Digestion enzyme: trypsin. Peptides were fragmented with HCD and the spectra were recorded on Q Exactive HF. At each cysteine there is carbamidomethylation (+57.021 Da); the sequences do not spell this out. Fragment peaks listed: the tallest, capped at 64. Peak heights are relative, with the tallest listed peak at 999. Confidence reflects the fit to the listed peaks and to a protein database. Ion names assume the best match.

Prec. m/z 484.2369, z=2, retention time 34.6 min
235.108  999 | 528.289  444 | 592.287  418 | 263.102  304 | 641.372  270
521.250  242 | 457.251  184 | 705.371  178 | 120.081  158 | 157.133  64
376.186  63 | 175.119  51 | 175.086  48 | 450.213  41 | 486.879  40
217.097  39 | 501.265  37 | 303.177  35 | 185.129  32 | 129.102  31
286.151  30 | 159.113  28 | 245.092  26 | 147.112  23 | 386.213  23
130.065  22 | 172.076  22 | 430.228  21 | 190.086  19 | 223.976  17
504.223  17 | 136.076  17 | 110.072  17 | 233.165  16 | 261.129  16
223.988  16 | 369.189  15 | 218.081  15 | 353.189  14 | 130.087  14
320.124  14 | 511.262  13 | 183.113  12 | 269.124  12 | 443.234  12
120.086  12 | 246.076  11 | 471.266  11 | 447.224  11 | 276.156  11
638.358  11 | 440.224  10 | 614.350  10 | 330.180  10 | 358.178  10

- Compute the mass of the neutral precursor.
  Neutral mass = 2 × (m/z − 1.00728) = 966.459 Da.

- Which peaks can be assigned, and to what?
  y1 +R 175.119, y2 +Q 303.177, y3 +M[+15.9949] 450.213, y4 +A 521.250, y4^2 261.129, y5 +A 592.287, y6 +L 705.371, y6^2 353.189, b2 +DF 263.102, b3 +L 376.186, b4 +A 447.224, y2-17 286.151, y3-64 386.213, y4-64 457.251, y4-17 504.223, y5-64 528.289, y6-64 641.372, b2-18 245.092, b3-18 358.178, a2 235.108, LA-28 internal 157.133, LA internal 185.129, Imm-F 120.081

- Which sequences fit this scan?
  DFLAAM[+15.9949]QR
How sure: 0.99
Lower-ranked matches: none in contention